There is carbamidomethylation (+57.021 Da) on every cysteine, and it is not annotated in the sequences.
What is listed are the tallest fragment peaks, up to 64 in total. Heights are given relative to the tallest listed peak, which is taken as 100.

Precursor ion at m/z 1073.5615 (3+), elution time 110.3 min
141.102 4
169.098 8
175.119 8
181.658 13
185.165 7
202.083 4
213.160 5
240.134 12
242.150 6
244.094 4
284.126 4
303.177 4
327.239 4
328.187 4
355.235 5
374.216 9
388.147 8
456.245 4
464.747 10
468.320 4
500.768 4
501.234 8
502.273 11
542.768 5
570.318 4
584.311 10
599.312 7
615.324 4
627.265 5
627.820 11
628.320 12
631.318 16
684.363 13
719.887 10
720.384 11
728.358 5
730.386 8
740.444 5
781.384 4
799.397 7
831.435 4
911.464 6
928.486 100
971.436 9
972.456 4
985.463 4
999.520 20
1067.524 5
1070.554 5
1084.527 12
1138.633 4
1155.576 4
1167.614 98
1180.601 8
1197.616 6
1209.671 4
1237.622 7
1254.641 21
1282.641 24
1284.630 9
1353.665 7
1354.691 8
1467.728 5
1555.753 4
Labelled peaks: 175.119 (y1), 303.177 (y2), 374.216 (y3), 502.273 (y4), 631.318 (y5), 730.386 (y6), 831.435 (y7), 928.486 (y8), 464.747 (y8(2+)), 999.520 (y9), 1070.554 (y10), 1167.614 (y11), 584.311 (y11(2+)), 1282.641 (y12), 1353.665 (y13), 1467.728 (y14), 213.160 (b2), 328.187 (b3), 456.245 (b4), 728.358 (b7), 799.397 (b8), 971.436 (b10), 1084.527 (b11), 1197.616 (b12), 1254.641 (b13), 911.464 (y8-17), 781.384 (b8-18), 1180.601 (b12-17), 1237.622 (b13-17), 185.165 (a2), 141.102 (int PA-28), 169.098 (int PA), 202.083 (int SN), 240.134 (int PAA), 242.150 (int GIA), 244.094 (int DQ), 284.126 (int ADP), 355.235 (int LGIA), 388.147 (int DQGS)
Suggested sequence: LVDQGSQAGDLLGIALLSNADPAAPTVEQAQR - 99%
PTMs: none | Formula: C137H228N40O49 | Precursor error: +1.5 ppm | Cleavages seen: 23 of 31 | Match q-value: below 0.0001 | Protein: Copper transporter MctB (mctB, P9WJ83) | Organism: Mycobacterium tuberculosis | Precursor neutral mass: 3217.663 Da | Stretches of unproven order: L1-V2, G5-Q7, G9-D10, I14-S18

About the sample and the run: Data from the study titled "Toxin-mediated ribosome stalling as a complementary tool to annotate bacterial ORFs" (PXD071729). The sample comes from Mycobacterium tuberculosis H37Rv. Protease: trypsin. Acquisition was done on Orbitrap Eclipse.